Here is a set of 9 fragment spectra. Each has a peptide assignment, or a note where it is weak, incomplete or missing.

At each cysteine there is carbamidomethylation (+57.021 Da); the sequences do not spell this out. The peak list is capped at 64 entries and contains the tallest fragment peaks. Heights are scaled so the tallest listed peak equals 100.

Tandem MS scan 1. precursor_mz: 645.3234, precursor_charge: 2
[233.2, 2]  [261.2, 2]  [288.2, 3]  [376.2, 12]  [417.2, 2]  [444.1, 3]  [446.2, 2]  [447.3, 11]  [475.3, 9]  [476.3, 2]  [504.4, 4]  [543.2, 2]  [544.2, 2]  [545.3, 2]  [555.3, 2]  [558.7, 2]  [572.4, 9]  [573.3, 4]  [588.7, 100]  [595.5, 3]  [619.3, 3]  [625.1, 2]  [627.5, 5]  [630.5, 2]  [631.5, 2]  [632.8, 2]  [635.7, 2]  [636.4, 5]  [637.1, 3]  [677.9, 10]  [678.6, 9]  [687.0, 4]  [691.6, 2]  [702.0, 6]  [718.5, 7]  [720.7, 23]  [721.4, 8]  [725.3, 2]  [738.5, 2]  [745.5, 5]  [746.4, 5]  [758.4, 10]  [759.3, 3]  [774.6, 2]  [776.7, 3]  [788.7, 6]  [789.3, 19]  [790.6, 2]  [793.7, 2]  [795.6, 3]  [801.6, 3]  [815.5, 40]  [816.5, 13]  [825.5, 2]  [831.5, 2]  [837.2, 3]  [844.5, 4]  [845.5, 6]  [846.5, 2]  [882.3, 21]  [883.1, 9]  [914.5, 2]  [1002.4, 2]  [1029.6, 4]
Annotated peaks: 619.3 y6, 718.5 y7 +V, 815.5 y8 +P, 1029.6 y10 +DV, 588.7 y11 2+ +F, 376.2 b3 +LFD, 475.3 b4 +V, 572.4 b5 +P, 758.4 b7 +VS, 233.2 a2, 447.3 a4, 845.5 a8, 636.4 precursor-H2O 2+, 476.3 b4 13C, 573.3 b5 13C, 759.3 b7 13C, 816.5 y8 13C
Best candidate: LFDVPVSN[+0.9840]NGAR, tentative or LFDVPVSNN[+0.9840]GAR, doubtful
The peaks do not settle the modification site.
Protein's organism: Chlamydomonas reinhardtii

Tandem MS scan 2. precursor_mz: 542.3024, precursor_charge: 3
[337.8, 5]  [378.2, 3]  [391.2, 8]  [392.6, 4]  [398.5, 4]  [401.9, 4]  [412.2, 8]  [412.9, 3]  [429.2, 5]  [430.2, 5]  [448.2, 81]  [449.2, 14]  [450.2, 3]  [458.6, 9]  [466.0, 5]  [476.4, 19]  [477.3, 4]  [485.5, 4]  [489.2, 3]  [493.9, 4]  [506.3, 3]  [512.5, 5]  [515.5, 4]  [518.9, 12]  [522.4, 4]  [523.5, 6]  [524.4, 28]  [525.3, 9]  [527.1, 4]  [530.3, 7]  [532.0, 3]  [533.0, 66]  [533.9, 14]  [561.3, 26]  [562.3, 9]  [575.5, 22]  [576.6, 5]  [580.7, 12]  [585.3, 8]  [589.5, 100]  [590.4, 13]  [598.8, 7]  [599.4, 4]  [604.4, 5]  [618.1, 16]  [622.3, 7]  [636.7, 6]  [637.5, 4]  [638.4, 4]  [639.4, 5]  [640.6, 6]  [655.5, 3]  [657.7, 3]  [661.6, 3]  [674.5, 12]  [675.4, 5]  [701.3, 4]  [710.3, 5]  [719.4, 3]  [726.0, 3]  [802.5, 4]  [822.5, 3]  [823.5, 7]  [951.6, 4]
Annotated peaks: 391.2 y3 +SER, 448.2 y4 +G, 561.3 y5 +L, 674.5 y6 +L, 802.5 y7 +Q, 458.6 y8 2+ +L, 493.9 y9 2+ +A, 429.2 b4, 639.4 b6 +PI, 823.5 b8 +AL, 951.6 b9 +Q, 476.4 b9 2+, 533.0 b10 2+ +L, 589.5 b11 2+ +L, 618.1 b12 2+ +G, 449.2 y4 13C, 562.3 y5 13C, 675.4 y6 13C
Best candidate: GKDQPIALQLLGSER, confident
Mods: none
Protein's organism: Chlamydomonas reinhardtii

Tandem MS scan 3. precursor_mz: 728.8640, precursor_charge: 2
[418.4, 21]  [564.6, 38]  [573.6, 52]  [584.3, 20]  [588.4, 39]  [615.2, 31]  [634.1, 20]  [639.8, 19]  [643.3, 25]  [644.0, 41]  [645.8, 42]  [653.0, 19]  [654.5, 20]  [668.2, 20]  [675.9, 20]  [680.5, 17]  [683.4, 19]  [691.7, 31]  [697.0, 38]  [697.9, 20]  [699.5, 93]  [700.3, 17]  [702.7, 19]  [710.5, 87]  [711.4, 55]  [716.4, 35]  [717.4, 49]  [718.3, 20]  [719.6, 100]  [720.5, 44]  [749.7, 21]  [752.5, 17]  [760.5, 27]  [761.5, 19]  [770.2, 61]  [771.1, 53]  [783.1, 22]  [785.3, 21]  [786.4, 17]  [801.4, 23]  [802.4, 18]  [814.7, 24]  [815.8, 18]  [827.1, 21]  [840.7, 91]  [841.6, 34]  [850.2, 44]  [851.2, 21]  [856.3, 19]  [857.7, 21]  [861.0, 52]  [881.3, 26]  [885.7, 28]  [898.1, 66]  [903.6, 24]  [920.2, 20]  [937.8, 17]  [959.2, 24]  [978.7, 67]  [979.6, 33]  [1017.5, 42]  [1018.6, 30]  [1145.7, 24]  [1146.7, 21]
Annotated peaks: 418.4 y4, 588.4 y6 +GL, 717.4 y7 +E, 903.6 y8 +W, 1017.5 y9 +N, 1145.7 y10 +Q, 573.6 y10 2+, 719.6 precursor-H2O 2+, 718.3 y7 13C, 1018.6 y9 13C, 1146.7 y10 13C
Best candidate: FYQNWEGLTAVK at M+1, confident
Mods: none
Protein's organism: Chlamydomonas reinhardtii

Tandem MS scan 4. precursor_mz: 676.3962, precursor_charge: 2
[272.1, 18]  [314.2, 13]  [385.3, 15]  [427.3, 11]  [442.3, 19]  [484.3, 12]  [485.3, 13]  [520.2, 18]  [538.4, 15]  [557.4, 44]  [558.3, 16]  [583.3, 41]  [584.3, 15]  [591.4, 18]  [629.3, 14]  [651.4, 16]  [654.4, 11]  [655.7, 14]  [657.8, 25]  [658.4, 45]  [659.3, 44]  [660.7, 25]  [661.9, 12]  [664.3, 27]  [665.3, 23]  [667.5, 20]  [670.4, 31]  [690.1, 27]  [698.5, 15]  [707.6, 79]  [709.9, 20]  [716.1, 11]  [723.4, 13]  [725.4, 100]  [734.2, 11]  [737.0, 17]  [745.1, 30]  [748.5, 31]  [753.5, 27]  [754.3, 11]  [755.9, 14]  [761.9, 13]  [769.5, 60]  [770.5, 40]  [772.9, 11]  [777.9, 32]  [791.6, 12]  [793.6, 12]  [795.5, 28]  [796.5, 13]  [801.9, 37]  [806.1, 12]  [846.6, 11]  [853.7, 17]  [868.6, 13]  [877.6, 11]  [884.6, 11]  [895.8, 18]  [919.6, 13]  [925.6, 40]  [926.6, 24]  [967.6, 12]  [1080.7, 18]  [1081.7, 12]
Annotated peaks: 272.1 y2 +PR, 442.3 y4 +GL, 557.4 y5 +N[+0.9840], 670.4 y6 +I, 769.5 y7 +V, 868.6 y8 +V, 925.6 y9 +G, 314.2 b3 +VDV, 427.3 b4 +L, 484.3 b5 +G, 583.3 b6 +V, 795.5 b8 +VI, 967.6 b10 +N[+0.9840]G, 1080.7 b11 +L, 385.3 y3 or y7 2+, 667.5 precursor-H2O 2+, 558.3 y5 13C, 584.3 b6 13C, 796.5 b8 13C, 926.6 y9 13C, 1081.7 b11 13C
Best candidate: VDVLGVVIN[+0.9840]GLPR, confident
Mods: deamidation on N9
Protein's organism: Chlamydomonas reinhardtii

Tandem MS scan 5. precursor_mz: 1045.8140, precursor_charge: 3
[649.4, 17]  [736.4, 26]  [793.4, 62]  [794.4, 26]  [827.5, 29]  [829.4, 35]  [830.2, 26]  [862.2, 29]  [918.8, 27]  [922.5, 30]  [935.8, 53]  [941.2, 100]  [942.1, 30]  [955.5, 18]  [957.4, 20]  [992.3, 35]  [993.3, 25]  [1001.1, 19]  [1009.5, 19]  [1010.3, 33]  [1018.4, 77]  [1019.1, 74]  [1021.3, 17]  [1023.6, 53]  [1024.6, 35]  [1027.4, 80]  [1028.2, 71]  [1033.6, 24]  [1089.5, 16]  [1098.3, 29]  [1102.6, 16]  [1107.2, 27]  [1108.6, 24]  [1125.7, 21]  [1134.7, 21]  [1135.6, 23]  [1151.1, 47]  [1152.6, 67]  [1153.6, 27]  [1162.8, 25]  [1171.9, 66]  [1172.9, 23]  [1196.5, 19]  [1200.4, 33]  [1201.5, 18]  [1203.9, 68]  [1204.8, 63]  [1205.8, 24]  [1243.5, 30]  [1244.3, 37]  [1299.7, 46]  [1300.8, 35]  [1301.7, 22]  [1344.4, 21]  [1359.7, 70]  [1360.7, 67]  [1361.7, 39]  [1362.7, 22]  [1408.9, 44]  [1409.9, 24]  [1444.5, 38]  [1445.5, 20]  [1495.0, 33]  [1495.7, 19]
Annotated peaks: 649.4 y6, 736.4 y7 +S, 793.4 y8 +G, 922.5 y9 +E, 1023.6 y10 +T, 1152.6 y11 +E, 1299.7 y12 +F, 935.8 y18 2+, 827.5 b8, 955.5 b9 +Q, 1102.6 b10 +F, 862.2 b16 2+, 918.8 b17 2+ +L, 992.3 b18 2+ +F, 1107.2 b20 2+ +ET, 1171.9 b21 2+ +E, 1200.4 b22 2+ +G, 1243.5 b23 2+ +S, 1344.4 b25 2+ +NS, 1408.9 b26 2+ +E, 1444.5 b27 2+ +A, 1495.0 b28 2+ +T, 1135.6 y11-NH3, 1098.3 b20-H2O 2+, 1162.8 b21-H2O 2+, 794.4 y8 13C, 1024.6 y10 13C, 1153.6 y11 13C
Best candidate: AGQKEEAIQFYAEAADLFETEGSNSEATK at M+1, confident
Mods: none
Protein's organism: Chlamydomonas reinhardtii

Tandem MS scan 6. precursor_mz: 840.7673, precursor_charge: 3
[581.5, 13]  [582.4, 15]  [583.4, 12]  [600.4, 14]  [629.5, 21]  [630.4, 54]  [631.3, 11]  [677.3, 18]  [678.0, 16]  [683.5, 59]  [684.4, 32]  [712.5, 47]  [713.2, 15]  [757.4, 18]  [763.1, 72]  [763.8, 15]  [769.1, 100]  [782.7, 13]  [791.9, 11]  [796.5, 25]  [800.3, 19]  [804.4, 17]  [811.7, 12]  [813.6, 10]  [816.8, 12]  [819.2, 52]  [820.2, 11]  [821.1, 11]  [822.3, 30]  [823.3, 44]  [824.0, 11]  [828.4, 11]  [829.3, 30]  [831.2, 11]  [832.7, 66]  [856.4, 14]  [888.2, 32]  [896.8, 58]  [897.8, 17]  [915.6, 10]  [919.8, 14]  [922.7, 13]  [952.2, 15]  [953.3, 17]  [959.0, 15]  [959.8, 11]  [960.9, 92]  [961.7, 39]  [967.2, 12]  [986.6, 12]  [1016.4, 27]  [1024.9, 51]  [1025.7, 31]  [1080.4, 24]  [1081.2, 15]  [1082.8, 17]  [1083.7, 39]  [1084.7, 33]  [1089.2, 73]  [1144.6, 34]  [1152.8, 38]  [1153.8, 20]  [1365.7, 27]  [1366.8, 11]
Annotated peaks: 915.6 y10, 986.6 y11 +A, 1083.7 y12 +P, 677.3 y15 2+ +AAK, 713.2 y16 2+ +A, 832.7 y19 2+ +PAA, 896.8 y20 2+ +Q, 960.9 y21 2+ +Q, 1024.9 y22 2+ +Q, 683.5 y22 3+, 1152.8 y24 2+ +QQ, 769.1 y24 3+, 811.7 y25 3+ +Q, 600.4 b5, 856.4 b7 +QQ, 953.3 b8 +P, 888.2 b18 2+, 1084.7 y12 13C
Best candidate: SQQQQQQPAAAAAKPAVAAVAGQDGK at M+1, fairly confident
Mods: none
Protein's organism: Chlamydomonas reinhardtii

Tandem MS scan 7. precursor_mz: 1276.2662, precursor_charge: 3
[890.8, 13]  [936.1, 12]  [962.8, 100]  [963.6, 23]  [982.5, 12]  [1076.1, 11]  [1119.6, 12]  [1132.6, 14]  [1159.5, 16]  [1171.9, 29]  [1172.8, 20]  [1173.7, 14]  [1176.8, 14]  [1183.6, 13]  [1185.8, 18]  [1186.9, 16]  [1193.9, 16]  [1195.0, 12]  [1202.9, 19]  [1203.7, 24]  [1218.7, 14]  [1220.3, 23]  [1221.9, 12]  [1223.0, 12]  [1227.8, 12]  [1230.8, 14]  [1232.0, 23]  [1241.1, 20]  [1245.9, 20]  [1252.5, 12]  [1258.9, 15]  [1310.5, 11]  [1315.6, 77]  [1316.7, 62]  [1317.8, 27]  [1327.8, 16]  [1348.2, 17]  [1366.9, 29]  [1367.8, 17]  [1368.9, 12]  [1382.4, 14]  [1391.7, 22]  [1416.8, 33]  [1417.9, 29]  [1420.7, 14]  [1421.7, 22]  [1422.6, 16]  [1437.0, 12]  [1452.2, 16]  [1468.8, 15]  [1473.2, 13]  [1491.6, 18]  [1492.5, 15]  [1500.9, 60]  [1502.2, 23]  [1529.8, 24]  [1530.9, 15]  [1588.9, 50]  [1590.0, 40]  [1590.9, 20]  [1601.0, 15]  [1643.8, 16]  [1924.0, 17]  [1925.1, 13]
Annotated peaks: 1218.7 y12, 1315.6 y13 +P, 1416.8 y14 +T, 1529.8 y15 +L, 1452.2 y28 2+, 1171.9 y34 3+, 1132.6 b11, 1421.7 b14 +SSD, 890.8 b18 2+, 1502.2 b29 2+, 1588.9 b16-NH3, 1316.7 y13 13C, 1417.9 y14 13C, 1422.6 b14 13C, 1530.9 y15 13C, 1590.0 b16-NH3 13C
Best candidate: LEAAAEQNPHASSDSPSSQLYILTPADHAAYAAMAAR at M+1, tentative or LEAAAEQNPHASSDSPSSQ[+0.9840]LYILTPADHAAYAAMAAR, doubtful or LEAAAEQN[+0.9840]PHASSDSPSSQLYILTPADHAAYAAMAAR, doubtful
A deamidated peptide is hard to tell from a heavier isotope of the unmodified one.

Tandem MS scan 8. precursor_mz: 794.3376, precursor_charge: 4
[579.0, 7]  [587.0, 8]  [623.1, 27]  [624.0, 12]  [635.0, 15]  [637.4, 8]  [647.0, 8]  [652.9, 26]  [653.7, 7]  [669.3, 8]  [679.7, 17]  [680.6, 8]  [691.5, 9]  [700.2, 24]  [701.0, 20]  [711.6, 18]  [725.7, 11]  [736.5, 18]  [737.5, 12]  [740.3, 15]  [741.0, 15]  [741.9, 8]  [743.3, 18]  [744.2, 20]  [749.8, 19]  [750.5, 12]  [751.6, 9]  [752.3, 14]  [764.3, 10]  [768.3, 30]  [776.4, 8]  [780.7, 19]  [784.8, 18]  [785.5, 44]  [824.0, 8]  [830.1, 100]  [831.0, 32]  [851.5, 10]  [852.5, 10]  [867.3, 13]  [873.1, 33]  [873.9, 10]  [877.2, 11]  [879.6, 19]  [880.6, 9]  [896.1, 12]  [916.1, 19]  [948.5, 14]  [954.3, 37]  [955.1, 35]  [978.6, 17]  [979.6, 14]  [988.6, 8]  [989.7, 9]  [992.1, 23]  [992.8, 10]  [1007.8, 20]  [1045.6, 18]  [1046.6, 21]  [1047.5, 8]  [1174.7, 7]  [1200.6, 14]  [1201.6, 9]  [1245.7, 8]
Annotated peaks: 749.8 y14 2+, 830.1 y15 2+ +C, 978.6 y18 2+ +PTV, 873.1 y23 3+, 954.3 y25 3+ +DE, 1046.6 b18 2+, 669.3 b6-H2O
Best candidate: EAIDEEMERDPTVCVMGEDVGHYGGSYK at M+1, confident
Mods: only the fixed ones
Protein's organism: Chlamydomonas reinhardtii

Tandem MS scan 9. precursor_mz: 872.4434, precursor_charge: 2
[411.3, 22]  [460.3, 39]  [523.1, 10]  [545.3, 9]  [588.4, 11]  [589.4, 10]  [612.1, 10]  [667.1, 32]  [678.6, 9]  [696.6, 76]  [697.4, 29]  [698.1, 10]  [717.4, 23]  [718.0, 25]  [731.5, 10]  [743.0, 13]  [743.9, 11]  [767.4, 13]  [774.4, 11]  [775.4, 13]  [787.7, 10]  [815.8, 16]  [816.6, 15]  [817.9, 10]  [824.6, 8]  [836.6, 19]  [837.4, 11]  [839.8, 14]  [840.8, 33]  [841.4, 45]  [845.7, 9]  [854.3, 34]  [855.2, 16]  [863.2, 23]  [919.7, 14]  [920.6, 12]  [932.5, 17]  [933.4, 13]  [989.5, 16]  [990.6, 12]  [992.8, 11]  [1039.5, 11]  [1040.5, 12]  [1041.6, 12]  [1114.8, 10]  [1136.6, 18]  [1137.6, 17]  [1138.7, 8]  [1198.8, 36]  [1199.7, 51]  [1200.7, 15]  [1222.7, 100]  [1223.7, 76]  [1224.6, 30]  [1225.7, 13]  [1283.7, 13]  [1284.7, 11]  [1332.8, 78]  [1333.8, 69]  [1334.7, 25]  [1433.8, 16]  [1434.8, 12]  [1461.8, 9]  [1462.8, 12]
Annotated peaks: 460.3 y4, 588.4 y5 +Q, 774.4 y6 +W, 989.5 y8 +NT, 1136.6 y9 +F, 1332.8 y11 +PV, 667.1 y11 2+, 1461.8 y12 +E, 731.5 y12 2+, 836.6 y14 2+ +PI, 411.3 b4, 1283.7 b11, 863.2 precursor-H2O 2+, 990.6 y8 13C, 1284.7 b11 13C, 1333.8 y11 13C
Best candidate: APIEPVFNTWQPTSR at M+1, confident
Mods: none
Protein's organism: Chlamydomonas reinhardtii

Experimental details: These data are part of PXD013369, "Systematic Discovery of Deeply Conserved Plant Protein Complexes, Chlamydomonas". The sample was prepared from Chlamydomonas reinhardtii. Native lysis (liquid N2 grinding, freeze-thaw, NP40 buffer, sonication) or CelLytic PN nuclear extraction; SEC (BioSep-SEC-s4000) or mixed-bed ion exchange (PolyWAX-PolyWAX-PolyCAT); trypsin digestion (SP3 or in solution); C18 desalting; 75 min topspeed CID LC-MS/MS on Orbitrap Fusion or Fusion Lumos. Recorded for this sample: run type: fraction series; strain: UTEX 2337 (cell wall-less); material: whole cells; extract: nuclear extract (CelLytic PN kit); method: size exclusion fractionation (BioSep-SEC-s4000), Orbitrap Fusion; fraction: 34. Digestion enzyme: trypsin. The fragment scans are low resolution (about ±0.5 m/z).